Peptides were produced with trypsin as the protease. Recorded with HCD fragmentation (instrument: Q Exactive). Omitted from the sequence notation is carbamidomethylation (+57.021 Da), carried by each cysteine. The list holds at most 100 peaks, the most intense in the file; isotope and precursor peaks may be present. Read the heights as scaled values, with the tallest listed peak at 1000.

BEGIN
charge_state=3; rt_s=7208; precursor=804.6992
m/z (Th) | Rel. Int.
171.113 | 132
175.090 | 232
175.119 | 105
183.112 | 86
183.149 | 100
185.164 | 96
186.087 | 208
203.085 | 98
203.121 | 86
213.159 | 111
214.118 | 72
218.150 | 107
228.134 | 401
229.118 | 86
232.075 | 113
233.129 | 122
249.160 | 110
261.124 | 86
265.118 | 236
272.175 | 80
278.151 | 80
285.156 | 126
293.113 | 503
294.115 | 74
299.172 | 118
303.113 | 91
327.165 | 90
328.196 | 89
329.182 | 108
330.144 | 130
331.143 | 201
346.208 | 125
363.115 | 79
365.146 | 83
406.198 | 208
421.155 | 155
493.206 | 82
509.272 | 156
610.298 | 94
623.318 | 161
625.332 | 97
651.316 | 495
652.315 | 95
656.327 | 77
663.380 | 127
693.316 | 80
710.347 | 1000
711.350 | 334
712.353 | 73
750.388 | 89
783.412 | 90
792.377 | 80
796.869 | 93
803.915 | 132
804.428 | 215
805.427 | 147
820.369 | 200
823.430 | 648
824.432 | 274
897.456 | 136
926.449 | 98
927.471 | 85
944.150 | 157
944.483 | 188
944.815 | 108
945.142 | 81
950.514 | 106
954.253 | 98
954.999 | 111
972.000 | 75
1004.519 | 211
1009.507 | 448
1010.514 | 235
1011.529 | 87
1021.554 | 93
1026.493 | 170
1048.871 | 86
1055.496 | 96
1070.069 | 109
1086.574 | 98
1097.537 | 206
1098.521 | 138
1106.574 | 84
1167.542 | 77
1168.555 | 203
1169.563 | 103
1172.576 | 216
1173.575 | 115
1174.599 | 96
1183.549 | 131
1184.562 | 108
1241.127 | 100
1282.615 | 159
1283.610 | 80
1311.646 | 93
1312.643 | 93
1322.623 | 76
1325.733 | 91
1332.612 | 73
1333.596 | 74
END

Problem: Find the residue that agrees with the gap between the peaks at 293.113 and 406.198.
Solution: Gap 113.085: leucine or isoleucine (L/I), residue mass 113.084.

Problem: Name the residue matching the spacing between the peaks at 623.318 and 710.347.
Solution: Measured gap 87.029 versus residue mass 87.032: a match to serine (S).

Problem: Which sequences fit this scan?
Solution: YEIVEDAPYCYWISNYQAK
Probability: 0.99
Other contenders: none

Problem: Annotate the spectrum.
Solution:
- 710.347: y6
- 823.430: y7
- 293.113: b2
- 1009.507: y8
- 711.350: y6 isotope
- 824.432: y7 isotope
- 265.118: a2
- 1010.514: y8 isotope
- 1172.576: y9
- 406.198: b3
- 820.369: b7
- 623.318: y5
- 509.272: y4
- 421.155: int(PYC)
- 346.208: y3
- 1173.575: y9 isotope
- 329.182: y3-17
- 218.150: y2
- 796.869: y12^2+
- 328.196: y3-18
- 365.146: int(SNY)
- 493.206: int(SNYQ)
- 693.316: y6-17
- 792.377: a7
- 294.115: b2 isotope
- 1332.612: y10
- 712.353: y6 2nd isotope

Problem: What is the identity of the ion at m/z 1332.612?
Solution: The peak at m/z 1332.612 is the ion y10, which here means the last 10 residues (CYWISNYQAK), charge 1+.